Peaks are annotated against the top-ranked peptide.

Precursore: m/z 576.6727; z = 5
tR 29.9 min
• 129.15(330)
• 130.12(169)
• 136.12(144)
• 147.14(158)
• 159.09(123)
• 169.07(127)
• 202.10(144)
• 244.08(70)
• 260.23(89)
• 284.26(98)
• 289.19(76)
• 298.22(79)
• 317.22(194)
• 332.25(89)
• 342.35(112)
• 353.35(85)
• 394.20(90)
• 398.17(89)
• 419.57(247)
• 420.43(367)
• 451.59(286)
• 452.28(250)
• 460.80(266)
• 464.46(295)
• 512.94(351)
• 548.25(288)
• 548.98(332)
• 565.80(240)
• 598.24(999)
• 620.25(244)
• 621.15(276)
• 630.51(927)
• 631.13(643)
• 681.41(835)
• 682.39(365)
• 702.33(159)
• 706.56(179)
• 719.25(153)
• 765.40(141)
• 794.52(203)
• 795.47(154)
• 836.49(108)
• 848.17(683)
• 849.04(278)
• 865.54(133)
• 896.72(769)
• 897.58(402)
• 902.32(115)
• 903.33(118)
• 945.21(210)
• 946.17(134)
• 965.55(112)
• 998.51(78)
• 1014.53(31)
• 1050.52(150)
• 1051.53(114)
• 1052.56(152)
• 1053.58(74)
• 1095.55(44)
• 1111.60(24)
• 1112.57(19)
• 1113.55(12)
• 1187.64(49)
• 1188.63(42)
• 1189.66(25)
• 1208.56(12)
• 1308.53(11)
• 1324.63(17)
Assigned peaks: 598.24 -> y17+++, 630.51 -> y18+++, 681.41 -> y7, 896.72 -> y17++, 848.17 -> y16++, 682.39 -> y7 isotope, 129.15 -> y1-H2O, 460.80 -> b9++, 565.80 -> y16+++, 945.21 -> y18++, 794.52 -> y8, 317.22 -> y3, 706.56 -> y14++, 702.33 -> b7-NH3, 147.14 -> y1, 719.25 -> b7, 1050.52 -> y11, 136.12 -> immonium Y, 865.54 -> y9, 159.09 -> immonium W, 903.33 -> b9-NH3 or y26+++, 902.32 -> b9-H2O, 1051.53 -> y11 isotope, 284.26 -> b3-NH3 or y5++, 398.17 -> b4-H2O or y8++, 260.23 -> y2, 1187.64 -> y12, 1188.63 -> y12 isotope, 1324.63 -> y13
Call: DGKDESSNSAPPPWSHHGQALGGSYGLK 0.99
PTMs: none | Theoretical neutral mass: 2878.3270 Da | Organism: Mus musculus | Neutral mass: 2878.327 Da

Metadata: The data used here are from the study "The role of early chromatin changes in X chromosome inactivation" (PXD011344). Sample species: Mus musculus. Conditions of this sample: strain: TX1072 female embryonic stem cell line or derived clone; material: embryonic stem cell nuclear extract; extract: anti-FLAG immunoprecipitation, on-bead digest. Proteolytic enzyme: trypsin. MS/MS on Orbitrap Fusion, fragmentation by HCD. MS2 resolution: low (0.5 m/z tolerance).